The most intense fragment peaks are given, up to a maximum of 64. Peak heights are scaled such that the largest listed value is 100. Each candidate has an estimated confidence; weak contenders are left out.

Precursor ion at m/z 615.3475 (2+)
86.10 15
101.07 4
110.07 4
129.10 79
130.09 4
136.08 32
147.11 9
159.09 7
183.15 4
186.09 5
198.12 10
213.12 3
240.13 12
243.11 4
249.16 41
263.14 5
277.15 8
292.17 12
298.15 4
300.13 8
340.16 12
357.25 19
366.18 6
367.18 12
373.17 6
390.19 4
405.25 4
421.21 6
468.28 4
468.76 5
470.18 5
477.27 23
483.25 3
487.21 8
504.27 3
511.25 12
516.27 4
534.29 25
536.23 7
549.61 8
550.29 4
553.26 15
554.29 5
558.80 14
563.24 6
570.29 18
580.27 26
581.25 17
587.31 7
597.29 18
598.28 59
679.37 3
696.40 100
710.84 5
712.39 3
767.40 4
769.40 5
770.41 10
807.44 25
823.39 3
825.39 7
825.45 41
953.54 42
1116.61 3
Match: LYKEPNQPIK (confidence 0.99)
Explained intensity: 61% | Bond coverage: 6 of 9 | Source protein: RNA polymerase II subunit A C-terminal domain phosphatase (SMACR_08633, A0A8S8ZGJ3) | Protein's organism: Sordaria macrospora | Measured neutral mass: 1228.680 Da | Residues whose order the peaks leave open: P5-Q7, P8-I9
Identified fragments: y1 +K = 147.11; y3 +PI = 357.25; y6 +PNQ = 696.40; y7 +E = 825.45; y8 +K = 953.54; y8²⁺ = 477.27; y9 +Y = 1116.61; y9²⁺ = 558.80; b2 +LY = 277.15; b3 +K = 405.25; b4 +E = 534.29; y1-H2O = 129.10; y1-NH3 = 130.09; y4-NH3 = 468.28; y7-H2O = 807.44; y8-NH3²⁺ = 468.76; y9-NH3²⁺ = 550.29; b4-H2O = 516.27; a2 = 249.16; internal-NQ = 243.11; internal-YK = 292.17; internal-PNQ = 340.16; internal-YKE = 421.21; L/I immonium = 86.10; Q immonium = 101.07; Y immonium = 136.08

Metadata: Material from Sordaria macrospora was analysed. Experimental condition: strain: R19027 (wild type); genotype: wild type; genome: PRJNA391581; material: mycelium; time: 7 days; medium: BMM liquid medium; method: trypsin digestion, pH 8. Digested with trypsin.